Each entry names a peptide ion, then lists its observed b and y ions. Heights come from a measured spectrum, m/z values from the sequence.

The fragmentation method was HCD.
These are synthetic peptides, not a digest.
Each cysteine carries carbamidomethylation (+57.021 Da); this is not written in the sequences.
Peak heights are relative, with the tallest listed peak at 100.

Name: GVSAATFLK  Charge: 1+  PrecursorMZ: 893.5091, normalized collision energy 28
m_z=147.113 | rel=16 | label=y1
m_z=244.129 | rel=13 | label=b3
m_z=260.197 | rel=28 | label=y2
m_z=315.166 | rel=10 | label=b4
m_z=386.203 | rel=26 | label=b5
m_z=407.265 | rel=100 | label=y3
m_z=487.251 | rel=38 | label=b6
m_z=508.313 | rel=92 | label=y4
m_z=579.350 | rel=48 | label=y5
m_z=634.320 | rel=47 | label=b7
m_z=650.387 | rel=26 | label=y6
m_z=737.419 | rel=62 | label=y7
m_z=747.404 | rel=30 | label=b8

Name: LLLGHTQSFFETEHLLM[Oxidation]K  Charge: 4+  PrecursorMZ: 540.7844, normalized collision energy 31
m_z=147.113 | rel=18 | label=y1
m_z=227.175 | rel=63 | label=b2
m_z=294.148 | rel=20 | label=y2
m_z=329.191 | rel=19 | label=y5^2
m_z=393.713 | rel=3 | label=y6^2
m_z=407.232 | rel=20 | label=y3
m_z=444.236 | rel=16 | label=y7^2
m_z=508.758 | rel=5 | label=y8^2
m_z=520.316 | rel=17 | label=y4
m_z=534.340 | rel=2 | label=b5
m_z=582.292 | rel=20 | label=y9^2
m_z=588.619 | rel=42 | label=y14^3
m_z=607.626 | rel=35 | label=y15^3
m_z=645.321 | rel=100 | label=y16^3
m_z=655.826 | rel=5 | label=y10^2
m_z=657.375 | rel=25 | label=y5
m_z=683.015 | rel=37 | label=y17^3
m_z=699.342 | rel=16 | label=y11^2
m_z=763.371 | rel=8 | label=y12^2
m_z=786.418 | rel=15 | label=y6
m_z=813.895 | rel=26 | label=y13^2
m_z=820.907 | rel=11 | label=b14^2
m_z=882.425 | rel=5 | label=y14^2
m_z=887.466 | rel=27 | label=y7
m_z=910.935 | rel=9 | label=y15^2
m_z=1016.508 | rel=17 | label=y8
m_z=1163.577 | rel=12 | label=y9

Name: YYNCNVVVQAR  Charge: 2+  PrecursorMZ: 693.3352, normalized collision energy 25
m_z=175.119 | rel=10 | label=y1
m_z=246.156 | rel=20 | label=y2
m_z=327.134 | rel=33 | label=b2
m_z=374.215 | rel=48 | label=y3
m_z=441.177 | rel=17 | label=b3
m_z=473.250 | rel=5 | label=y8^2
m_z=473.283 | rel=61 | label=y4
m_z=530.272 | rel=39 | label=y9^2
m_z=572.352 | rel=100 | label=y5
m_z=601.208 | rel=8 | label=b4
m_z=611.803 | rel=14 | label=y10^2
m_z=671.420 | rel=32 | label=y6
m_z=715.250 | rel=3 | label=b5
m_z=785.463 | rel=45 | label=y7
m_z=814.319 | rel=15 | label=b6
m_z=913.387 | rel=7 | label=b7
m_z=945.493 | rel=42 | label=y8
m_z=1012.456 | rel=4 | label=b8
m_z=1059.536 | rel=78 | label=y9
m_z=1140.514 | rel=2 | label=b9
m_z=1211.551 | rel=1 | label=b10
m_z=1222.600 | rel=4 | label=y10

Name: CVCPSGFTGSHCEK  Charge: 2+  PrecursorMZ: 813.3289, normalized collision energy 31
m_z=260.106 | rel=59 | label=b2
m_z=420.137 | rel=40 | label=b3
m_z=436.186 | rel=9 | label=y3
m_z=573.245 | rel=10 | label=y4
m_z=603.764 | rel=17 | label=y11^2
m_z=660.277 | rel=4 | label=y5
m_z=683.779 | rel=43 | label=y12^2
m_z=717.298 | rel=17 | label=y6
m_z=818.346 | rel=16 | label=y7
m_z=965.415 | rel=11 | label=y8
m_z=1022.436 | rel=19 | label=y9
m_z=1109.468 | rel=21 | label=y10
m_z=1206.521 | rel=100 | label=y11
m_z=1366.551 | rel=25 | label=y12

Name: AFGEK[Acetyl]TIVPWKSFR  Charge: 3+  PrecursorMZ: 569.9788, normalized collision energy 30
m_z=175.119 | rel=3 | label=y1
m_z=219.113 | rel=25 | label=b2
m_z=276.134 | rel=9 | label=b3
m_z=322.187 | rel=2 | label=y2
m_z=362.200 | rel=2 | label=y5^2
m_z=405.177 | rel=2 | label=b4
m_z=409.219 | rel=12 | label=y3
m_z=410.727 | rel=44 | label=y6^2
m_z=460.261 | rel=10 | label=y7^2
m_z=516.803 | rel=4 | label=y8^2
m_z=537.314 | rel=11 | label=y4
m_z=567.327 | rel=23 | label=y9^2
m_z=575.282 | rel=2 | label=b5
m_z=652.380 | rel=42 | label=y10^2
m_z=676.330 | rel=2 | label=b6
m_z=716.901 | rel=8 | label=y11^2
m_z=723.394 | rel=10 | label=y5
m_z=745.412 | rel=89 | label=y12^2
m_z=789.414 | rel=2 | label=b7
m_z=818.946 | rel=5 | label=y13^2
m_z=820.446 | rel=100 | label=y6
m_z=919.515 | rel=27 | label=y7
m_z=1032.599 | rel=12 | label=y8
m_z=1133.647 | rel=14 | label=y9

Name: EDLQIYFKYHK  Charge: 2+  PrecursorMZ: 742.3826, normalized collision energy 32
m_z=147.113 | rel=23 | label=y1
m_z=245.077 | rel=100 | label=b2
m_z=284.172 | rel=54 | label=y2
m_z=358.161 | rel=37 | label=b3
m_z=443.235 | rel=3 | label=y6^2
m_z=447.235 | rel=50 | label=y3
m_z=486.219 | rel=46 | label=b4
m_z=499.777 | rel=4 | label=y7^2
m_z=563.806 | rel=10 | label=y8^2
m_z=575.330 | rel=29 | label=y4
m_z=599.304 | rel=16 | label=b5
m_z=620.348 | rel=22 | label=y9^2
m_z=669.330 | rel=7 | label=b10^2
m_z=677.861 | rel=7 | label=y10^2
m_z=722.398 | rel=43 | label=y5
m_z=762.367 | rel=4 | label=b6
m_z=885.462 | rel=99 | label=y6
m_z=909.435 | rel=2 | label=b7
m_z=998.546 | rel=67 | label=y7
m_z=1126.604 | rel=17 | label=y8
m_z=1200.594 | rel=7 | label=b9
m_z=1239.688 | rel=4 | label=y9
m_z=1337.652 | rel=4 | label=b10

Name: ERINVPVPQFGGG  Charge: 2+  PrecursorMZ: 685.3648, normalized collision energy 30
m_z=133.061 | rel=3 | label=y2
m_z=190.082 | rel=5 | label=y3
m_z=286.151 | rel=2 | label=b2
m_z=337.151 | rel=16 | label=y4
m_z=355.203 | rel=4 | label=b6^2
m_z=399.235 | rel=1 | label=b3
m_z=404.737 | rel=1 | label=b7^2
m_z=453.264 | rel=3 | label=b8^2
m_z=465.209 | rel=2 | label=y5
m_z=513.278 | rel=4 | label=b4
m_z=517.293 | rel=2 | label=b9^2
m_z=562.262 | rel=66 | label=y6
m_z=590.827 | rel=3 | label=b10^2
m_z=612.346 | rel=25 | label=b5
m_z=619.338 | rel=1 | label=b11^2
m_z=661.330 | rel=2 | label=y7
m_z=709.399 | rel=3 | label=b6
m_z=758.383 | rel=6 | label=y8
m_z=808.468 | rel=100 | label=b7
m_z=857.452 | rel=1 | label=y9
m_z=1033.579 | rel=22 | label=b9
m_z=1180.647 | rel=3 | label=b10

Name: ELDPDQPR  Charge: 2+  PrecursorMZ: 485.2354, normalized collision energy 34
m_z=175.119 | rel=6 | label=y1
m_z=243.134 | rel=4 | label=b2
m_z=272.172 | rel=29 | label=y2
m_z=306.659 | rel=61 | label=y5^2
m_z=364.172 | rel=4 | label=y6^2
m_z=400.230 | rel=39 | label=y3
m_z=515.257 | rel=23 | label=y4
m_z=612.310 | rel=100 | label=y5
m_z=727.337 | rel=19 | label=y6

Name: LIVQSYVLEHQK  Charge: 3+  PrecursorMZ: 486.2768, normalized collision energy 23
m_z=227.175 | rel=16 | label=b2
m_z=275.171 | rel=1 | label=y2
m_z=326.244 | rel=1 | label=b3
m_z=412.230 | rel=2 | label=y3
m_z=502.264 | rel=4 | label=y8^2
m_z=541.273 | rel=2 | label=y4
m_z=566.293 | rel=10 | label=y9^2
m_z=615.828 | rel=100 | label=y10^2
m_z=654.357 | rel=5 | label=y5
m_z=672.370 | rel=14 | label=y11^2
m_z=753.425 | rel=2 | label=y6
m_z=916.489 | rel=1 | label=y7
m_z=1003.521 | rel=7 | label=y8

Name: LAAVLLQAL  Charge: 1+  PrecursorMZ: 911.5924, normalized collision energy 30
m_z=132.102 | rel=4 | label=y1
m_z=185.128 | rel=6 | label=b2
m_z=256.166 | rel=36 | label=b3
m_z=331.198 | rel=9 | label=y3
m_z=355.234 | rel=100 | label=b4
m_z=444.282 | rel=4 | label=y4
m_z=468.318 | rel=75 | label=b5
m_z=581.402 | rel=23 | label=b6
m_z=709.461 | rel=10 | label=b7
m_z=780.498 | rel=11 | label=b8

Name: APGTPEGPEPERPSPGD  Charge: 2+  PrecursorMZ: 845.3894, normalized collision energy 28
m_z=169.097 | rel=7 | label=b2
m_z=226.119 | rel=5 | label=b3
m_z=288.119 | rel=16 | label=y3
m_z=327.166 | rel=53 | label=b4
m_z=375.151 | rel=1 | label=y4
m_z=472.204 | rel=8 | label=y5
m_z=540.751 | rel=1 | label=y10^2
m_z=553.262 | rel=11 | label=b6
m_z=569.262 | rel=4 | label=y11^2
m_z=609.791 | rel=1 | label=b12^2
m_z=610.283 | rel=6 | label=b7
m_z=628.305 | rel=7 | label=y6
m_z=682.310 | rel=100 | label=y13^2
m_z=701.833 | rel=5 | label=b14^2
m_z=732.834 | rel=10 | label=y14^2
m_z=761.344 | rel=5 | label=y15^2
m_z=778.871 | rel=4 | label=b16^2
m_z=809.871 | rel=42 | label=y16^2
m_z=836.378 | rel=68 | label=b9
m_z=854.400 | rel=28 | label=y8
m_z=983.443 | rel=1 | label=y9
m_z=1062.474 | rel=2 | label=b11
m_z=1080.496 | rel=15 | label=y10
m_z=1137.517 | rel=22 | label=y11
m_z=1218.575 | rel=4 | label=b12
m_z=1266.560 | rel=4 | label=y12
m_z=1363.612 | rel=54 | label=y13
m_z=1402.660 | rel=2 | label=b14
m_z=1464.660 | rel=1 | label=y14
m_z=1521.682 | rel=7 | label=y15

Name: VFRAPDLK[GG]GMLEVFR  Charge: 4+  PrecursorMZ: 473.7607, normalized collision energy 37
m_z=175.119 | rel=42 | label=y1
m_z=202.126 | rel=2 | label=b3^2
m_z=211.132 | rel=2 | label=y3^2
m_z=247.144 | rel=6 | label=b2
m_z=322.187 | rel=54 | label=y2
m_z=343.685 | rel=7 | label=b6^2
m_z=400.227 | rel=1 | label=b7^2
m_z=403.245 | rel=15 | label=b3
m_z=421.256 | rel=88 | label=y3
m_z=441.236 | rel=1 | label=y10^3
m_z=474.282 | rel=18 | label=b4
m_z=491.262 | rel=4 | label=b12^3
m_z=521.296 | rel=3 | label=b8^2
m_z=547.295 | rel=4 | label=y8^2
m_z=549.806 | rel=2 | label=b9^2
m_z=550.298 | rel=100 | label=y4
m_z=571.335 | rel=3 | label=b5
m_z=663.382 | rel=57 | label=y5
m_z=686.362 | rel=81 | label=b6
m_z=794.423 | rel=14 | label=y6
m_z=799.446 | rel=22 | label=b7
m_z=851.444 | rel=74 | label=y7
m_z=1041.584 | rel=5 | label=b8
m_z=1093.582 | rel=4 | label=y8

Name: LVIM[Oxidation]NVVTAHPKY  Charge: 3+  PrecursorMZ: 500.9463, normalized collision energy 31
m_z=182.081 | rel=41 | label=y1
m_z=213.160 | rel=97 | label=b2
m_z=272.648 | rel=5 | label=y4^2
m_z=308.166 | rel=2 | label=y5^2
m_z=310.176 | rel=9 | label=y2
m_z=326.244 | rel=8 | label=b3
m_z=358.690 | rel=10 | label=y6^2
m_z=407.229 | rel=99 | label=y3
m_z=408.224 | rel=27 | label=y7^2
m_z=457.758 | rel=4 | label=y8^2
m_z=473.279 | rel=10 | label=b4
m_z=514.780 | rel=9 | label=y9^2
m_z=544.288 | rel=21 | label=y4
m_z=587.322 | rel=22 | label=b5
m_z=588.298 | rel=54 | label=y10^2
m_z=615.325 | rel=17 | label=y5
m_z=644.840 | rel=61 | label=y11^2
m_z=686.391 | rel=16 | label=b6
m_z=694.374 | rel=10 | label=y12^2
m_z=716.373 | rel=93 | label=y6
m_z=815.441 | rel=100 | label=y7
m_z=914.509 | rel=15 | label=y8
m_z=1028.552 | rel=43 | label=y9
m_z=1175.588 | rel=5 | label=y10

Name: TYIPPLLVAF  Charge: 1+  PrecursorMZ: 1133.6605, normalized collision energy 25
m_z=265.118 | rel=2 | label=b2
m_z=475.255 | rel=2 | label=b4
m_z=659.413 | rel=2 | label=y6
m_z=685.392 | rel=6 | label=b6
m_z=756.465 | rel=100 | label=y7
m_z=798.476 | rel=13 | label=b7
m_z=869.549 | rel=7 | label=y8
m_z=897.544 | rel=16 | label=b8
m_z=968.582 | rel=7 | label=b9